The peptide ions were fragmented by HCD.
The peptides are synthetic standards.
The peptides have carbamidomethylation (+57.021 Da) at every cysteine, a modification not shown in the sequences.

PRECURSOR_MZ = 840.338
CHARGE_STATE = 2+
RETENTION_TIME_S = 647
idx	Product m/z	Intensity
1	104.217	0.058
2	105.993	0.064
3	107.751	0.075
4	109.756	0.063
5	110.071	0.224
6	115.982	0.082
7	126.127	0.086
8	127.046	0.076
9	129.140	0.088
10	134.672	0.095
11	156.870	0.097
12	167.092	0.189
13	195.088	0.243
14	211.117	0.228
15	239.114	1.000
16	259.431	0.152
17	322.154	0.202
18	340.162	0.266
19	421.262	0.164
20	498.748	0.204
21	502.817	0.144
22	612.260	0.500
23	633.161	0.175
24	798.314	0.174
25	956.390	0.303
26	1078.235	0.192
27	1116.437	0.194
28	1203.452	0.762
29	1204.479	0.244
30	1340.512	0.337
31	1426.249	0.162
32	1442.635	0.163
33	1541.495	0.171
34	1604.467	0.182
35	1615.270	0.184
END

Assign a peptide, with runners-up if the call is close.
THTHSCSAADCYNR
Confidence: 0.99

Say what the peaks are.
110.071,immonium H
211.117,a2
239.114,b2
322.154,b3-H2O
340.162,b3
612.260,y4
798.314,y6
956.390,y8
1203.452,y10
1340.512,y11

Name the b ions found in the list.
b2 and b3.